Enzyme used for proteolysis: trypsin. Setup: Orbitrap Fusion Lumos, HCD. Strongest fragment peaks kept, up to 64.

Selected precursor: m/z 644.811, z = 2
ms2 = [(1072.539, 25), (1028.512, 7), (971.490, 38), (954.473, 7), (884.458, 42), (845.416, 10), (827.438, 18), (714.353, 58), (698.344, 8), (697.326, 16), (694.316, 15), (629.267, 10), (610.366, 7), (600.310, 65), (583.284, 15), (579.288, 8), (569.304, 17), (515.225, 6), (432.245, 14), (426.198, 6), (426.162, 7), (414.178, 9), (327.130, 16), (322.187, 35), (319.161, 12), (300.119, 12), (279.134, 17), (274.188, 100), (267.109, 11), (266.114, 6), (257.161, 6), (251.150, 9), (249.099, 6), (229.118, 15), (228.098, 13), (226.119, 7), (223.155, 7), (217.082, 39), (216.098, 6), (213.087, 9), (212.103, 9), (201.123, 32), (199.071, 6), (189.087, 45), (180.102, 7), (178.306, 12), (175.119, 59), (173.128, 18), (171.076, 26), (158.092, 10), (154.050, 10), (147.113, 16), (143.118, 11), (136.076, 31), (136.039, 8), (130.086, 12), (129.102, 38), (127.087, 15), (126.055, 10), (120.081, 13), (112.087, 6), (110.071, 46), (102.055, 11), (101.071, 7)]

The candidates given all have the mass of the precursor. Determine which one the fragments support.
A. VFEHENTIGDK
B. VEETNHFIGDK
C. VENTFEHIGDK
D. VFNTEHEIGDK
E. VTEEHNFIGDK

Which one? C, VENTFEHIGDK.

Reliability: 99%
Identified fragments:
ion	m/z
y1	147.113
y3	319.161
y4	432.245
y5	569.304
y6	698.344
y7	845.416
b2	229.118
y1-18	129.102
y1-17	130.086
b4-18	426.198
a2	201.123
immonium E	102.055
immonium H	110.071
immonium F	120.081